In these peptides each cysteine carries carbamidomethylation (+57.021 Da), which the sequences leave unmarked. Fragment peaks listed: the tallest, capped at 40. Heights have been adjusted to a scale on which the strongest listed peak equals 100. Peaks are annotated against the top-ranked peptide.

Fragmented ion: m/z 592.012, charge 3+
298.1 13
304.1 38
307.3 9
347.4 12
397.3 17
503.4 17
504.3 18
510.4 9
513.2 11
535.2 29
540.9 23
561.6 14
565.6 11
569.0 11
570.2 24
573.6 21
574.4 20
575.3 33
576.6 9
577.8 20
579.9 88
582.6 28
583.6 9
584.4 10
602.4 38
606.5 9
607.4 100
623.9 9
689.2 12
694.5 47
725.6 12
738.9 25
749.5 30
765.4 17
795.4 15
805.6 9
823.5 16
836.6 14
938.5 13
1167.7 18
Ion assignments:
ion	m/z
y5+	607.4
y6+	694.5
y5++	304.1
b6+	602.4
b11-H2O++	575.3
b7+	749.5
b14++	738.9
b10++	540.9
y10-H2O++	577.8
y9-H2O++	504.3
b11+	1167.7
b5+	503.4
y3+	397.3
y7+	823.5
b15++	795.4
b8+	836.6
y2+	298.1
y8+	938.5
y13-H2O++	725.6
y9++	513.2
b11++ or b6-H2O+	584.4
y4+	510.4
b12-H2O++	623.9
b3+	307.3
y7-H2O+	805.6
Proposed peptide: K(+8)GIPVVFSDESPIVIR(+10) (99%)
Molecular formula: C69[13C]12H134N14[15N]6O23
Share of listed intensity explained: 64%
Measured neutral mass: 1773.014 Da

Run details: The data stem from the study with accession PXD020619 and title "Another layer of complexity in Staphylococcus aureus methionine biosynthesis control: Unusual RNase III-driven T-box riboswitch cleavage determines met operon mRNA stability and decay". Sample organism: Staphylococcus aureus subsp. aureus str. Newman. Digest: trypsin. Fragmentation was carried out by CID. Expect fragment mass errors of up to 0.5 m/z.